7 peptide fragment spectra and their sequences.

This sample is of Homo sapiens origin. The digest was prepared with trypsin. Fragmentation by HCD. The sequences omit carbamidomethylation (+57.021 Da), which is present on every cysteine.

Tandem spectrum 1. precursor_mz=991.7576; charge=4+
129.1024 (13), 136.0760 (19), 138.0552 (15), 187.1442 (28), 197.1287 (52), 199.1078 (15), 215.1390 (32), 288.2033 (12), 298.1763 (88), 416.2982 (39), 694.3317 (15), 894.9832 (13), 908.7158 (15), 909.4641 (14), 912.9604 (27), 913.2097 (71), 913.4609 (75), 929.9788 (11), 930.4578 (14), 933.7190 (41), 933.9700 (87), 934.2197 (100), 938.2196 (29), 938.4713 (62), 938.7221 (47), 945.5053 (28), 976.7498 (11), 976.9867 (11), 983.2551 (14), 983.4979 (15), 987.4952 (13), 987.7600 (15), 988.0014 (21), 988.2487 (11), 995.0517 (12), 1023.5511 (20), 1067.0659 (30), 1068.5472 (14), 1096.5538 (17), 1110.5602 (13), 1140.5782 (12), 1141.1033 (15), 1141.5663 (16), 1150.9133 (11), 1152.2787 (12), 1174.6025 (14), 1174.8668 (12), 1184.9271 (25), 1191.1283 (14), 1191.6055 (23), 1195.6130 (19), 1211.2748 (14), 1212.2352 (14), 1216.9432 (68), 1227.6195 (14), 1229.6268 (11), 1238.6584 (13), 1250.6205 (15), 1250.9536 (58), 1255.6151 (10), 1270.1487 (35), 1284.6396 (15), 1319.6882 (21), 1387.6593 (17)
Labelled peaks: 416.30 [y3 +LRK], 894.98 [y15^2], 945.51 [y16^2 +T], 995.05 [y17^2 +V], 1023.55 [y18^2 +G], 1067.07 [y19^2 +S], 1140.58 [y20^2 +M(+15.99)], 1191.13 [y21^2 +T], 1270.15 [y23^2 +SA], 1319.69 [y24^2 +V], 1096.55 [y30^3], 1150.91 [y31^3 +Y], 1216.94 [y33^3 +PT], 912.96 [y33^4], 1250.62 [y34^3 +T], 938.22 [y34^4], 215.14 [b2 +LT], 129.10 [y1-18], 197.13 [b2-18], 298.18 [b3-18], 187.14 [a2], 987.50 [precursor-17^4], 136.08 [imm Y], 913.21 [y33^4 M+1], 913.46 [y33^4 M+2], 938.47 [y34^4 M+1], 938.72 [y34^4 M+2], 1250.95 [y34^3 M+1]
Plausible peptides:
#1 LTTPTYGDLNHLVSATM(+15.99)SGVTTCLRFPGQLNADLRK [90%]

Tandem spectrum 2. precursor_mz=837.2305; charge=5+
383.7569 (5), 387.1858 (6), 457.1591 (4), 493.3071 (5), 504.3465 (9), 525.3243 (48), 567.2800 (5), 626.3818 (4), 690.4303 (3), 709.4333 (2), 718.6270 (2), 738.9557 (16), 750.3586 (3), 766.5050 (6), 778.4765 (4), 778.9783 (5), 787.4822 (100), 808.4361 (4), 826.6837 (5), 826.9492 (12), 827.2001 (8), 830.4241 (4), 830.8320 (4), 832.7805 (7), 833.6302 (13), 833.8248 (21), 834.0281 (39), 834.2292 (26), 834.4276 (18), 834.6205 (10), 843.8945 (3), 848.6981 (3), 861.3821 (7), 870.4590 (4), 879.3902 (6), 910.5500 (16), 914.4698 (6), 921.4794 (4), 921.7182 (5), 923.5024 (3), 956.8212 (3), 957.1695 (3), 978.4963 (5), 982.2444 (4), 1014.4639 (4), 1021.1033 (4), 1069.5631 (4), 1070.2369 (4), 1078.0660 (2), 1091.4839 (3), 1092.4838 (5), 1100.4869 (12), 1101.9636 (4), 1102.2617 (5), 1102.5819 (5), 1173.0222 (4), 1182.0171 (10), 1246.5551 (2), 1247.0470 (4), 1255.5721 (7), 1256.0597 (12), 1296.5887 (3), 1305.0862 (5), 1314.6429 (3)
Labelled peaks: 766.51 [y6], 383.76 [y6^2], 504.35 [y8^2 +IK], 626.38 [y10^2 +ED], 690.43 [y11^2 +K], 738.96 [y12^2 +P], 787.48 [y13^2 +P], 525.32 [y13^3], 910.55 [y15^2 +FV], 832.78 [y21^3], 1069.56 [y27^3], 387.19 [b3 +EKE], 879.39 [b8], 1314.64 [b12], 843.89 [b15^2 +KDE], 1014.46 [b18^2 +PED], 1100.49 [b20^2 +DG], 1182.02 [b21^2 +Y], 1305.09 [b23^2 +FV], 778.48 [y13-18^2], 861.38 [b8-18], 1091.48 [b20-18^2], 1173.02 [b21-18^2], 1246.56 [b22-18^2], 1247.05 [b22-17^2], 1296.59 [b23-17^2], 833.63 [precursor-18^5], 833.82 [precursor-17^5], 457.16 [int(PEDD)], 567.28 [int(PPKED)], 778.98 [y13-18^2 M+1], 834.03 [precursor-17^5 M+1], 834.23 [precursor-17^5 M+2], 834.43 [precursor-17^5 M+3]
Plausible peptides:
#1 EKENGFSSPPQIKDEPEDDGYFVPPKEDIKPLKRPR [90%]

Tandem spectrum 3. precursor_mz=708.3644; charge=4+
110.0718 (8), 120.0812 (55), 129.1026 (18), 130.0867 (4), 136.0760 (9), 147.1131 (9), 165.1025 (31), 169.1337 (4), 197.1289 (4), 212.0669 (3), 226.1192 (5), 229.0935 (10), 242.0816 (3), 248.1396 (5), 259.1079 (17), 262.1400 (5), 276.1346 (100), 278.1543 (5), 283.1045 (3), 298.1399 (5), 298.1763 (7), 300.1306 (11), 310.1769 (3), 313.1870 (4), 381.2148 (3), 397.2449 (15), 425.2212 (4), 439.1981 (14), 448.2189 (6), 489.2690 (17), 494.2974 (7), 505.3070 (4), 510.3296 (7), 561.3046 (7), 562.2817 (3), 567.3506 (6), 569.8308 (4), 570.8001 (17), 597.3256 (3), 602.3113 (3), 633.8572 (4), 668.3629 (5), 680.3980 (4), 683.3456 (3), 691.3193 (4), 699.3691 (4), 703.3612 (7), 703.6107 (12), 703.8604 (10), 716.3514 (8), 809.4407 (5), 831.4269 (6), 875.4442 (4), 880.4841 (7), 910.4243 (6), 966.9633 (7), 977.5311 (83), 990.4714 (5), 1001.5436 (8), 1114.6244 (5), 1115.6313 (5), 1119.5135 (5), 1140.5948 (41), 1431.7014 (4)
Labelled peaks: 147.11 [y1 +K], 278.15 [y2 +M], 425.22 [y3 +F], 562.28 [y4 +H], 691.32 [y5 +E], 875.44 [y7 +AI], 990.47 [y8 +D], 1119.51 [y9 +E], 1431.70 [y12 +PSK], 716.35 [y12^2], 910.42 [y15^2 +EQM], 966.96 [y16^2 +L], 129.10 [y1-18], 130.09 [y1-17], 381.21 [b4-18], 494.30 [b5-18], 880.48 [b9-18], 703.86 [precursor-18^4], 313.19 [int(PSK)], 110.07 [imm H], 120.08 [imm F]
Plausible peptides:
#1 (+42.01)-VGTVIGSNKLEQMPSKEDAIEHFMK [85%]
#2 (+42.01)-VGVTIGSNKLEQMPSKEDAIEHFMK [5%]
The peaks leave doubt about the order of one residue pair.
Likely also present: FQYPAESVLAYK (2+, m/z 708.36): 276.13 [b2], 310.18 [y2], 439.20 [b3], 680.40 [y6], 809.44 [y7], 977.53 [y9], 1140.59 [y10]

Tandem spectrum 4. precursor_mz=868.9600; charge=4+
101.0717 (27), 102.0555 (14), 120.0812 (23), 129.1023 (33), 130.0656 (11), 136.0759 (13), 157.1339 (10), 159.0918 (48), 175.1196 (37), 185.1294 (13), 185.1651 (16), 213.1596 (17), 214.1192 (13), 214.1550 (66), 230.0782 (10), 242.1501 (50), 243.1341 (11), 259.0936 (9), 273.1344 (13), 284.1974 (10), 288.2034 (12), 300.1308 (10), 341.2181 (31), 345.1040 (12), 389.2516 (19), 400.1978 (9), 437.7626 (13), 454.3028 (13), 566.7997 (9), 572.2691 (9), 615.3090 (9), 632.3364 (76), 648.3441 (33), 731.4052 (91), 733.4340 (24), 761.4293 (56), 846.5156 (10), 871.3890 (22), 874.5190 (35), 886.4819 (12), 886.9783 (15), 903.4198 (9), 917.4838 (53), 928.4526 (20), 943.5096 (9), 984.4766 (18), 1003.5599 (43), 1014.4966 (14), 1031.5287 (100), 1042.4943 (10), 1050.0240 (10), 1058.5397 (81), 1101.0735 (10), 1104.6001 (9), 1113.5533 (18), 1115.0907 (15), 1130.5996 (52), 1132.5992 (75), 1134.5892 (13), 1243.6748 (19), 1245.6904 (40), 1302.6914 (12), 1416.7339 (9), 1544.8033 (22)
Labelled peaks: 175.12 [y1 +R], 288.20 [y2 +L], 389.25 [y3 +T], 632.34 [y5 +NE], 731.41 [y6 +V], 917.48 [y7 +W], 1031.53 [y8 +N], 1130.60 [y9 +V], 1243.67 [y10 +I], 648.34 [b5], 761.43 [b6 +I], 874.52 [b7 +L], 437.76 [b7^2], 1003.56 [b8 +E], 1132.60 [b9 +E], 566.80 [b9^2], 1245.69 [b10 +I], 1302.69 [b11 +G], 1416.73 [b13 +GG], 1544.80 [b14 +Q], 886.48 [b16^2 +KV], 943.51 [b17^2 +N], 1058.54 [b19^2 +DD], 1115.09 [b20^2 +I], 615.31 [y5-17], 1014.50 [y8-17], 1113.55 [y9-17], 1050.02 [b19-17^2], 733.43 [a6], 846.52 [a7], 1104.60 [a9], 185.17 [int(IV-28)], 213.16 [int(IV)], 214.12 [int(VN)], 230.08 [int(ND)], 243.13 [int(LE)], 259.09 [int(EE)], 300.13 [int(GGGQ)], 341.22 [int(LNI)], 345.10 [int(NDD)], 400.20 [int(VNW)], 454.30 [int(LNIL)], 101.07 [imm Q], 102.06 [imm E], 136.08 [imm Y], 159.09 [imm W], 886.98 [b16^2 M+1]
Plausible peptides:
#1 RYTLNILEEIGGGQKVNDDIIVNWVNETLR as its M+1 isotope [90%]

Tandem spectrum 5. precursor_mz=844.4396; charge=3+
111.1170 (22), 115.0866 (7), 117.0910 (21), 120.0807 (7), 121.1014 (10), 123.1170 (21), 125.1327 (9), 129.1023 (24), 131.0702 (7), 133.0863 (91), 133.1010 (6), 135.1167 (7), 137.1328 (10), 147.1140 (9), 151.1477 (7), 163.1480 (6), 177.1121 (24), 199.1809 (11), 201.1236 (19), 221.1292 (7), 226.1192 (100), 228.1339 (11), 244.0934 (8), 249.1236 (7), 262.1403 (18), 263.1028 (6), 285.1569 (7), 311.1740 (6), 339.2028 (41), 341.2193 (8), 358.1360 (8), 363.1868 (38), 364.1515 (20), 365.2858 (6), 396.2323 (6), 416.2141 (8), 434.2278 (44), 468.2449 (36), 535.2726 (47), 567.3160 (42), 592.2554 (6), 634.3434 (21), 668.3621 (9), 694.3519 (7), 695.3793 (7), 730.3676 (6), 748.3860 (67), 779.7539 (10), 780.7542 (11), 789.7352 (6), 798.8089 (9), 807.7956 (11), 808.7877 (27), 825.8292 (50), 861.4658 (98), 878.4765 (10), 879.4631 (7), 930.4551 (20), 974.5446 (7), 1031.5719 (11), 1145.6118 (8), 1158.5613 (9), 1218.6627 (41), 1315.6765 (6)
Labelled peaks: 147.11 [y1 +K], 262.14 [y2 +D], 363.19 [y3 +T], 434.23 [y4 +A], 535.27 [y5 +T], 634.34 [y6 +V], 748.39 [y7 +N], 861.47 [y8 +L], 974.54 [y9 +I], 1031.57 [y10 +G], 1145.61 [y11 +N], 416.21 [y4-18], 730.37 [y7-18], 129.10 [a2], 285.16 [int(NGI)], 339.20 [int(PQI)], 341.22 [int(ILN)], 358.14 [int(DANG)], 364.15 [int(TFD)], 468.24 [int(PQIE)], 567.32 [int(PQIEV)], 668.36 [int(PQIEVT)], 120.08 [imm F]
Plausible peptides:
#1 GVPQIEVTFDIDANGILNVTATDK as its M+1 isotope [90%]

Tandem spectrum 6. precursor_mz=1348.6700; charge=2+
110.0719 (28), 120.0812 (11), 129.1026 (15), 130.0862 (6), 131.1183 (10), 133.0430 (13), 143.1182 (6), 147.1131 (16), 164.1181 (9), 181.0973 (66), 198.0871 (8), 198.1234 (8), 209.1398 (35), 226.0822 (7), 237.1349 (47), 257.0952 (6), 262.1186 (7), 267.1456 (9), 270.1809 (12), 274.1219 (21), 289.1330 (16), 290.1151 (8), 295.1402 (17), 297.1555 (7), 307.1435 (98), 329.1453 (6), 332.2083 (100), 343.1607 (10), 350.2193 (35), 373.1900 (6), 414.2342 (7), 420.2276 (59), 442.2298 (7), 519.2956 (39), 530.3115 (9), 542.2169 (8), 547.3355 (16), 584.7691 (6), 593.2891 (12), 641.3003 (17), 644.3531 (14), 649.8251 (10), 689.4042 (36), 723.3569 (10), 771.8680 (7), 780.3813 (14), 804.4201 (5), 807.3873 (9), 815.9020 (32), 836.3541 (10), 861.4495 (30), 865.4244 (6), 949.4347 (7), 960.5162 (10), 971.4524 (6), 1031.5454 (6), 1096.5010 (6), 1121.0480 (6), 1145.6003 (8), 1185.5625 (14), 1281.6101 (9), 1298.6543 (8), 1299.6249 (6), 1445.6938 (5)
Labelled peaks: 147.11 [y1 +K], 307.14 [y2 +C], 420.23 [y3 +L], 519.30 [y4 +V], 689.40 [y6 +GI], 804.42 [y7 +D], 861.45 [y8 +G], 960.52 [y9 +V], 1031.55 [y10 +A], 237.13 [b2 +HV], 350.22 [b3 +I], 129.10 [y1-18], 130.09 [y1-17], 289.13 [y2-18], 290.12 [y2-17], 332.21 [b3-18], 209.14 [a2], 270.18 [int(GIV)], 274.12 [int(LC)], 329.15 [int(VGDG)], 343.16 [int(AVGD)], 373.19 [int(VLC)], 110.07 [imm H], 120.08 [imm F], 133.04 [imm C(cam)]
Plausible peptides:
#1 HVIPMNPNTDDLFK(+43.01)AVGDGIVLCK [90%]

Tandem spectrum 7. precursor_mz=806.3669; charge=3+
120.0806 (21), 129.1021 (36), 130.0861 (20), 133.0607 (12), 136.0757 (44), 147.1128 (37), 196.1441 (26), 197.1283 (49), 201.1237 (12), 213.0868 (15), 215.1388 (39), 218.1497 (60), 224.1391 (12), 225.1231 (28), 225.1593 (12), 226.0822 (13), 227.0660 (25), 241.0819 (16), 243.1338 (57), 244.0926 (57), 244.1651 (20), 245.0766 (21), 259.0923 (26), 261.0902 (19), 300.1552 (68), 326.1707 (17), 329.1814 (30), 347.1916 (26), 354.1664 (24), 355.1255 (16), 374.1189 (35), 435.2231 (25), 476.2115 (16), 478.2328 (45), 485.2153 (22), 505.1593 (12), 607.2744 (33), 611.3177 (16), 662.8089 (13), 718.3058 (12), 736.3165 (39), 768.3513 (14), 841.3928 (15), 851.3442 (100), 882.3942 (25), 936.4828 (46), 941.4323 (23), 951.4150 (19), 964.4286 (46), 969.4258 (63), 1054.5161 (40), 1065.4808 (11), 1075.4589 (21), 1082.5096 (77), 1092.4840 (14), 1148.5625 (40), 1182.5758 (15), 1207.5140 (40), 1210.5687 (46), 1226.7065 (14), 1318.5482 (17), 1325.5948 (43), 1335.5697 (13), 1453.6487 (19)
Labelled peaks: 147.11 [y1 +K], 218.15 [y2 +A], 347.19 [y3 +E], 478.23 [y4 +M], 607.27 [y5 +E], 736.32 [y6 +E], 851.34 [y7 +D], 964.43 [y8 +L], 1092.48 [y9 +Q], 1207.51 [y10 +D], 1335.57 [y11 +Q], 225.12 [b2 +(-17.03)-QL], 354.17 [b3 +E], 768.35 [b6 +EER], 882.39 [b7 +N], 969.43 [b8 +S], 485.22 [b8^2], 1082.51 [b9 +L], 1210.57 [b10 +Q], 1325.59 [b11 +D], 1453.65 [b12 +Q], 841.39 [b14^2 +LD], 129.10 [y1-18], 130.09 [y1-17], 201.12 [y2-17], 329.18 [y3-18], 718.31 [y6-18], 1075.46 [y9-17], 1318.55 [y11-17], 951.42 [b8-18], 476.21 [b8-18^2], 1065.48 [b9-17], 197.13 [a2], 326.17 [a3], 941.43 [a8], 1054.52 [a9], 1182.58 [a10], 215.14 [int(LE-28)], 227.07 [int(DE-18)], 241.08 [int(EE-18)], 243.13 [int(LE)], 244.09 [int(QD)], 245.08 [int(DE)], 259.09 [int(EE)], 261.09 [int(EM)], 374.12 [int(DEE)], 505.16 [int(DEEM)]
Plausible peptides:
#1 (-17.03)-QLEEERNSLQDQLDEEMEAK [99%]